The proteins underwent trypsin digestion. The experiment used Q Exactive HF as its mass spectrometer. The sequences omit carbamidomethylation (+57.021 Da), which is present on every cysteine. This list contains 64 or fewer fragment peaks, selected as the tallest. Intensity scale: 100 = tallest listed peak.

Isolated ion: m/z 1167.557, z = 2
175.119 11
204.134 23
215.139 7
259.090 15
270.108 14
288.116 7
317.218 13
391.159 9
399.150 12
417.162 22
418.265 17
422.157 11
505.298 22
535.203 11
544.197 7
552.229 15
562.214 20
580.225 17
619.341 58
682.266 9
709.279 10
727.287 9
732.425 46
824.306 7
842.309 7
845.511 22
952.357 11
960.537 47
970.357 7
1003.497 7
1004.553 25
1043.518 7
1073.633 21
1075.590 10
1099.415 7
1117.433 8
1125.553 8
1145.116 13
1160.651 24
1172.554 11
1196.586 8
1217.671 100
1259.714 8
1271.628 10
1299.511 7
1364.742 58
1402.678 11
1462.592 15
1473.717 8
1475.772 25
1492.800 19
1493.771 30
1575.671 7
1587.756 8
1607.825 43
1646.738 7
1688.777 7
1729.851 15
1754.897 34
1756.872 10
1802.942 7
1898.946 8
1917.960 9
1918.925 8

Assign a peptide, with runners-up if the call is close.
GTEEYFDQFGSIDIINSTLGK (confidence 99%)

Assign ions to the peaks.
1217.67 [y12], 619.34 [y6], 1364.74 [y13], 960.54 [y9], 732.43 [y7], 1607.83 [y15], 1754.90 [y16], 1475.77 [y14-NH3], 1160.65 [y11], 204.13 [y2], 417.16 [b4], 505.30 [y5], 845.51 [y8], 562.21 [b5-H2O], 1492.80 [y14], 580.23 [b5], 418.27 [y4], 552.23 [a5], 259.09 [int EE], 270.11 [b3-H2O], 317.22 [y3], 399.15 [b4-H2O], 422.16 [int EEY], 709.28 [b6-H2O], 1917.96 [y17], 727.29 [b6], 391.16 [int FDQ], 288.12 [b3], 215.14 [int TL], 824.31 [b7-H2O]

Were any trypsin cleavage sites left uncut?
No missed cleavages.